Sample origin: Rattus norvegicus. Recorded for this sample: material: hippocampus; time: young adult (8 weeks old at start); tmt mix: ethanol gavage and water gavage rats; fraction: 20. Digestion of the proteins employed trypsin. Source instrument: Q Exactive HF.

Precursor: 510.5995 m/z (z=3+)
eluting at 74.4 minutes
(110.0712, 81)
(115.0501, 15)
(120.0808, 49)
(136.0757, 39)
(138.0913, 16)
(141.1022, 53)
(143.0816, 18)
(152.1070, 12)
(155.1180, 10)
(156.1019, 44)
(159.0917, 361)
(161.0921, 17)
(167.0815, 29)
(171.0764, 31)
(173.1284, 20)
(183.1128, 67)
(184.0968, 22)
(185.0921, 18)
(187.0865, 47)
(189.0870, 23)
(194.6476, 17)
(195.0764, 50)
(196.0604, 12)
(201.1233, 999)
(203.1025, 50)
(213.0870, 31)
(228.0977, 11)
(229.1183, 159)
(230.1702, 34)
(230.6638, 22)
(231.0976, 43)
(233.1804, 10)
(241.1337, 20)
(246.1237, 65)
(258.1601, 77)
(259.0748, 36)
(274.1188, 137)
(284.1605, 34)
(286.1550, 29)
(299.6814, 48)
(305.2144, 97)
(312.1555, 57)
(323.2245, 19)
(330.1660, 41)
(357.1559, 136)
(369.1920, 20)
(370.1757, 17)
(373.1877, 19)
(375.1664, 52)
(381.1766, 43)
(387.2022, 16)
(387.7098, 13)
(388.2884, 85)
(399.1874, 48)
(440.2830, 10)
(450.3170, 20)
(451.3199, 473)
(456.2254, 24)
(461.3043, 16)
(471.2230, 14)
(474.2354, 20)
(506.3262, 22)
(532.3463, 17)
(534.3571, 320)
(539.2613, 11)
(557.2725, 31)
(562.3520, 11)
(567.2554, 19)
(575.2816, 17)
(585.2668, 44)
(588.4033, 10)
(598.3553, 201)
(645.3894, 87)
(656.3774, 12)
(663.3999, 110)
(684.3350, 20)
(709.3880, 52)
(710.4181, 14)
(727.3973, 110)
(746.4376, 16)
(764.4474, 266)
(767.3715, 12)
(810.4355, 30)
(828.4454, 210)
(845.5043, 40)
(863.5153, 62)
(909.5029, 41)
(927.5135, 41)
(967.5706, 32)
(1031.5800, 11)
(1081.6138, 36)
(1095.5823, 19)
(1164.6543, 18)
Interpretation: DLTSWVTEM[Oxidation]K[TMTpro] (99%)
Mods: oxidation on M9 and a TMTpro tag on K10 | Molecular formula: C61[13C]7H109N13[15N]2O22S | Mass error: -0.1 ppm | Intensity explained: 76% | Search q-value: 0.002 | Precursor neutral mass: 1528.777 Da | Order not shown by the fragments: D1-L2, S4-W5
Annotated peaks:
| m/z | ion |
|---|---|
| 201.1233 | a2 |
| 451.3199 | y1 |
| 159.0917 | immonium W |
| 534.3571 | y2-CH4SO |
| 764.4474 | y4-CH4SO |
| 828.4454 | y4 |
| 598.3553 | y2 |
| 229.1183 | b2 |
| 274.1188 | int. SW |
| 357.1559 | int. TSW-H2O |
| 663.3999 | y3-CH4SO |
| 727.3973 | y3 |
| 305.2144 | whole tag |
| 258.1601 | int. WV-CO |
| 246.1237 | int. SW-CO |
| 863.5153 | y5-CH4SO |
| 312.1555 | b3-H2O |
| 709.3880 | y3-H2O |
| 375.1664 | int. TSW |
| 203.1025 | int. TE-CO |
| 299.6814 | y2²⁺ |
| 399.1874 | b4-H2O |
| 585.2668 | b5-H2O |
| 231.0976 | int. TE |
| 927.5135 | y5 |
| 330.1660 | b3 |
| 909.5029 | y5-H2O |
| 171.0764 | int. TS-H2O |
| 213.0870 | int. TE-H2O |
| 810.4355 | y4-H2O |
| 286.1550 | int. WV |
| 189.0870 | int. TS |
| 369.1920 | int. WVT-H2O |
| 474.2354 | int. TSWV |
| 684.3350 | b6-H2O |
| 1095.5823 | y6-H2O |
| 373.1877 | int. SWV |
| 161.0921 | int. TS-CO |
| 387.2022 | int. WVT |